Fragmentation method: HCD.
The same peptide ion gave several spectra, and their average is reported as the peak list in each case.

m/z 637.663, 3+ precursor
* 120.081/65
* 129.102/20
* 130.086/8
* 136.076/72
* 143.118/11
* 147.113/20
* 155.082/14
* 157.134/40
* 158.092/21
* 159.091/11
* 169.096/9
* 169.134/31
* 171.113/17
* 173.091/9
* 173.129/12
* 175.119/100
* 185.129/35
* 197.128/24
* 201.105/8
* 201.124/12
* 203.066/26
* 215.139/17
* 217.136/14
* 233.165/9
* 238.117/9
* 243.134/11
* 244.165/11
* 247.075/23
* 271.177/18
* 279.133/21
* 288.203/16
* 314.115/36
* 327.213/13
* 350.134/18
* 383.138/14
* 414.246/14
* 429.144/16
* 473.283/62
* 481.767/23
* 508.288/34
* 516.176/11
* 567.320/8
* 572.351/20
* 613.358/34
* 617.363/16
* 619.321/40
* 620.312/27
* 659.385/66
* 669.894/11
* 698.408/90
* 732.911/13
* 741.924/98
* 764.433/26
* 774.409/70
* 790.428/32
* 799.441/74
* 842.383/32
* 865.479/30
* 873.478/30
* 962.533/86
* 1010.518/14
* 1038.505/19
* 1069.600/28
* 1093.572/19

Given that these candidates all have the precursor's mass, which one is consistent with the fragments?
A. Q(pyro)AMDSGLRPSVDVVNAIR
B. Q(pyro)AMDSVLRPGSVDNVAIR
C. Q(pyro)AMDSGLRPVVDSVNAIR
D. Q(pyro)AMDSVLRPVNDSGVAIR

Chosen: C (Q(pyro)AMDSGLRPVVDSVNAIR). A count of matched b and y ions gives 14 for A, 11 for B, 18 for C and 8 for D.

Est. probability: 99%
Identified fragments: 175.119: y1 +R, 288.203: y2 +I, 473.283: y4 +NA, 572.351: y5 +V, 659.385: y6 +S, 774.409: y7 +D, 873.478: y8 +V, 1069.600: y10 +PV, 613.358: y11++ +R, 669.894: y12++ +L, 698.408: y13++ +G, 741.924: y14++ +S, 799.441: y15++ +D, 314.115: b3 +Q(pyro)AM, 429.144: b4 +D, 516.176: b5 +S, 842.383: b8 +GLR, 1038.505: b10 +PV, 158.092: y1-NH3, 271.177: y2-NH3, 732.911: y14-H2O++, 790.428: y15-H2O++, 155.082: a2, 1010.518: a10, 143.118: internal-GL-CO, 157.134: internal-AI-CO, 169.134: internal-PV-CO, 171.113: internal-GL, 185.129: internal-AI, 197.128: internal-PV, 203.066: internal-DS, 247.075: internal-MD, 327.213: internal-GLR, 414.246: internal-SGLR